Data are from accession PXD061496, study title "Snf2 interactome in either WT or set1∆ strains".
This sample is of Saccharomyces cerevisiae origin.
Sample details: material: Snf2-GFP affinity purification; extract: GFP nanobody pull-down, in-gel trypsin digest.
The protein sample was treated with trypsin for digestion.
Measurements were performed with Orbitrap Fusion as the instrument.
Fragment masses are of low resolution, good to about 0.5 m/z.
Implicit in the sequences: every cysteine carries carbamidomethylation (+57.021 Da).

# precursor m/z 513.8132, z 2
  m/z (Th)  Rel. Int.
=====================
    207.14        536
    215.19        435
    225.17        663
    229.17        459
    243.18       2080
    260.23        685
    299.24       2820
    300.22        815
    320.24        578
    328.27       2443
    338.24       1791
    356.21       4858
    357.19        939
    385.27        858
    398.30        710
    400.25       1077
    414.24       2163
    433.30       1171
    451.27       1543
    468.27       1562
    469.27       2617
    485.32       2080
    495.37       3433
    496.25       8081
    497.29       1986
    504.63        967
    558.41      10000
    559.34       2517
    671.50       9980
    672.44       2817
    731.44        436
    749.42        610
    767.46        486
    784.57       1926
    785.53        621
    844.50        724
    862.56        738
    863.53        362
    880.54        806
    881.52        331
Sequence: IQ(+0.98)LLSNLPK
Est. probability: 95%
Chemical formula: C47H83N11O14; Theoretical neutral mass: 1025.6121 Da; Error: -0.2 ppm; Bond coverage: 4 of 8; From protein: Topoisomerase 1-associated factor 1 (TOF1, P53840); Location: 570-578; Stretches of unproven order: I1-Q2, S5-P8
Ion assignments: y5 = 558.41 | y6 = 671.50 | y7 = 784.57 | b2 = 243.18 | b3 = 356.21 | b4 = 469.27 | b8 = 880.54 | y7-NH3 = 767.46 | b2-H2O = 225.17 | b3-H2O = 338.24 | b4-H2O = 451.27 | b8-H2O = 862.56 | a2 = 215.19 | a3 = 328.27 | y5 isotope = 559.34 | y6 isotope = 672.44 | y7 isotope = 785.53 | b8 isotope = 881.52